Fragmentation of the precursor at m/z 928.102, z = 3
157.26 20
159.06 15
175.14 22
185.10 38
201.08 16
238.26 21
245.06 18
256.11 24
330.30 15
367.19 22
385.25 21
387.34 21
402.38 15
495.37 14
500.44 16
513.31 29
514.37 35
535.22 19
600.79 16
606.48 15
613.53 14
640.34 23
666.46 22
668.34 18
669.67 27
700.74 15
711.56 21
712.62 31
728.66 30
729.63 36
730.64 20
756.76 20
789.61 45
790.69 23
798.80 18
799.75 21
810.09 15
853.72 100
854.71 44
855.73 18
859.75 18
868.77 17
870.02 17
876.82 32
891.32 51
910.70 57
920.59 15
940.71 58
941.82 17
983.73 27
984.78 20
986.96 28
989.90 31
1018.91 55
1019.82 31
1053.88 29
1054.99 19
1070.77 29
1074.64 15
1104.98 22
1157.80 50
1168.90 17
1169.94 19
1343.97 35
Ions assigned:
175.14: y(1)
669.67: y(5)
756.76: y(6)
853.72: y(7)
940.71: y(8)
1053.88: y(9)
1168.90: y(10)
891.32: y(16) 2+
1018.91: y(19) 2+
514.37: b(5)-NH3
402.38: a(4)
854.71: y(7) M+1
941.82: y(8) M+1
1054.99: y(9) M+1
Possible peptides:
- EDANTSEPSAPSSDLLDLSPSPLM[Oxidation]HR [0.90]
PTMs: oxidation on M24
Formula: C115H184N32O46S
Theoretical neutral mass: 2781.2763 Da
Share of listed intensity explained: 30%
Backbone bonds with an ion: 9 of 25
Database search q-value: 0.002
Taxon: Sus scrofa
Measured neutral mass: 2781.284 Da
Residues whose order the peaks leave open: E1-E7, P8-A10, P11-L16, P22-H25

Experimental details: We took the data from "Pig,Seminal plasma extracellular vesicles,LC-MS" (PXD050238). The sample derives from Sus scrofa domesticus. The sample: strain: Yorkshire; material: seminal plasma extracellular vesicles; extract: ultracentrifugation-isolated vesicles, urea lysis, FASP trypsin digest. Proteins were proteolysed with trypsin. Precursors were fragmented using HCD; instrument: Orbitrap Fusion. Fragment masses are of low resolution, good to about 0.5 m/z.